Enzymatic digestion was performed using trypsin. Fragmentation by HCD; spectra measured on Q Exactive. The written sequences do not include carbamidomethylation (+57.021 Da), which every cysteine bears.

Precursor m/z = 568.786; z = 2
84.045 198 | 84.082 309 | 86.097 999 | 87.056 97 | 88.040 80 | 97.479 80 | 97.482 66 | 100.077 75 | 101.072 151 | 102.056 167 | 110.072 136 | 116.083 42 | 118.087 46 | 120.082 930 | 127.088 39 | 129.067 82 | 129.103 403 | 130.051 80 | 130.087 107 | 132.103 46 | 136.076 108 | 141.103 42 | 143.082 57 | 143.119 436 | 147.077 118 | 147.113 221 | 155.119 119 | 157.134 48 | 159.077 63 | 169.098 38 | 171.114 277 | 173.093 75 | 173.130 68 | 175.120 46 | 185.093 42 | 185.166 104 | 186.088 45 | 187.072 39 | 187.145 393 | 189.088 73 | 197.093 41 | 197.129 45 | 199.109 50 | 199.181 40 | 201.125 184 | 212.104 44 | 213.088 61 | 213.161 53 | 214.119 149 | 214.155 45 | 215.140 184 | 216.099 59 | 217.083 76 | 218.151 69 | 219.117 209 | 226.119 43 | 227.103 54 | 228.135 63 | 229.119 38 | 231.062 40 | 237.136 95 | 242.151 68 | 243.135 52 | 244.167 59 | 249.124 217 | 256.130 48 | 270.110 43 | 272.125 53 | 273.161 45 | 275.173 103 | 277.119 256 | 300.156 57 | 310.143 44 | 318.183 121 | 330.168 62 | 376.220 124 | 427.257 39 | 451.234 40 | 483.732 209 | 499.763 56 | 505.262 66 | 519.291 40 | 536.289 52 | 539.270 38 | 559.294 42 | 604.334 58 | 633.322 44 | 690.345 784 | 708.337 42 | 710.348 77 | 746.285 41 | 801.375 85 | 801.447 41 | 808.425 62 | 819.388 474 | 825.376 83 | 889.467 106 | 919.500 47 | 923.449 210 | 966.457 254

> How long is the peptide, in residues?
Residue count: 11.

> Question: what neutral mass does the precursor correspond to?
The expression (m/z − 1.00728) × 2 evaluates to 1135.557 Da.

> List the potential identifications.
GLFEGQETGAK [0.99]

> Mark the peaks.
{"84.045": "imm(E-H2O)", "84.082": "imm(K-NH3)", "86.097": "imm(L/I)", "101.072": "imm(Q)", "102.056": "imm(E)", "120.082": "imm(F)", "129.067": "internal GA", "129.103": "y1-H2O", "130.087": "y1-NH3", "143.119": "a2", "147.113": "y1", "159.077": "internal TG", "171.114": "b2", "186.088": "internal GQ", "187.072": "internal EG", "201.125": "y2-NH3", "218.151": "y2", "249.124": "internal FE-CO", "275.173": "y3", "277.119": "internal FE", "318.183": "b3", "376.220": "y4", "483.732": "y9 2+", "505.262": "y5", "633.322": "y6", "690.345": "y7", "801.375": "y8-H2O", "819.388": "y8", "966.457": "y9"}